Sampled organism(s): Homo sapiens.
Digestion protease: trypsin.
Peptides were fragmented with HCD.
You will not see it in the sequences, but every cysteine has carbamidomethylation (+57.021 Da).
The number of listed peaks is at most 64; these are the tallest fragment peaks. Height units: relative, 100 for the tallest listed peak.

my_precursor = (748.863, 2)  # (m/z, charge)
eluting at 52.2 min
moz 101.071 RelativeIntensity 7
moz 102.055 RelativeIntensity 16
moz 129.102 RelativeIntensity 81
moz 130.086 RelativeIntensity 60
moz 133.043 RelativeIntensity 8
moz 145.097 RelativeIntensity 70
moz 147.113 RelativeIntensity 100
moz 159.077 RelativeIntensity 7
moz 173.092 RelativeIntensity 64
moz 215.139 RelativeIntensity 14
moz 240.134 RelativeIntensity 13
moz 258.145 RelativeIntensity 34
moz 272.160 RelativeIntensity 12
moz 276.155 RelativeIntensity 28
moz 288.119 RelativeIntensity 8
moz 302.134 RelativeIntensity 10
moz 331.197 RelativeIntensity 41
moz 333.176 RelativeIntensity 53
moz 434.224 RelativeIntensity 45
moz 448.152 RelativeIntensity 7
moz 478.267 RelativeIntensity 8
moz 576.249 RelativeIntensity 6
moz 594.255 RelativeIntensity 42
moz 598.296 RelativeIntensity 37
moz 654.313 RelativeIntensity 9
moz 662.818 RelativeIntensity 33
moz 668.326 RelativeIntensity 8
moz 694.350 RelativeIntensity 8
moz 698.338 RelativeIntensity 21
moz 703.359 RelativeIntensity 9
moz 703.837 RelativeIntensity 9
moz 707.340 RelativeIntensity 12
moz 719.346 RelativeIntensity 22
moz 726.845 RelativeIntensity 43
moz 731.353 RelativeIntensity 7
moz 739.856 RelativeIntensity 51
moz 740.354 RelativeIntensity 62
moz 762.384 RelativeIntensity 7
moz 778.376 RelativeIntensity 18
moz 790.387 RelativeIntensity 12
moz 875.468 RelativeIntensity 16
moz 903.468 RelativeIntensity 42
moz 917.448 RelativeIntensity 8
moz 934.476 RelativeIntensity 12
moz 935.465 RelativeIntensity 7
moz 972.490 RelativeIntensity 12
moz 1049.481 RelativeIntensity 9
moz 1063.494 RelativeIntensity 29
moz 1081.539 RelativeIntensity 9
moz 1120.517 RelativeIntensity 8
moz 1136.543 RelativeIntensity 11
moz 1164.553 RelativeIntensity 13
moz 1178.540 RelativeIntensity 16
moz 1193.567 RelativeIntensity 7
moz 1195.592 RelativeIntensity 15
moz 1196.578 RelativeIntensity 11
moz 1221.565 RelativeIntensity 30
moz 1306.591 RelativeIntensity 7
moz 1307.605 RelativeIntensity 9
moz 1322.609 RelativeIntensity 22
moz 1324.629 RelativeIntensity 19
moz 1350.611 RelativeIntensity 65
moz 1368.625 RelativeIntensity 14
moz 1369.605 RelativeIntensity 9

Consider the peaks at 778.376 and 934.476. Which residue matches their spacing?
For a gap of 156.100, the match is arginine (R), with residue mass 156.101.

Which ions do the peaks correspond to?
102.055 = E immonium; 129.102 = y1-18; 130.086 = y1-17; 133.043 = C(cam) immonium; 145.097 = a2; 147.113 = y1; 159.077 = internal-TG; 173.092 = b2; 258.145 = y2-18; 276.155 = y2; 288.119 = internal-TGE; 302.134 = b3; 333.176 = y3; 434.224 = y4; 448.152 = internal-CTGE; 576.249 = y5-18; 594.255 = y5; 598.296 = y10^2; 662.818 = y11^2; 698.338 = y12^2; 707.340 = y6; 719.346 = b6; 739.856 = p-18^2; 740.354 = p-17^2; 762.384 = a7; 778.376 = y7; 790.387 = b7; 875.468 = a8; 903.468 = b8; 917.448 = y8-17; 934.476 = y8; 1063.494 = b9; 1081.539 = y9; 1136.543 = a10; 1164.553 = b10; 1193.567 = a11; 1195.592 = y10; 1221.565 = b11; 1307.605 = y11-17; 1322.609 = a12; 1324.629 = y11; 1350.611 = b12

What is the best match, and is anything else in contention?
TAENFRALCTGEK, probability 0.99

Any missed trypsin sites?
Yes, 1; the enzyme did not cut after R6.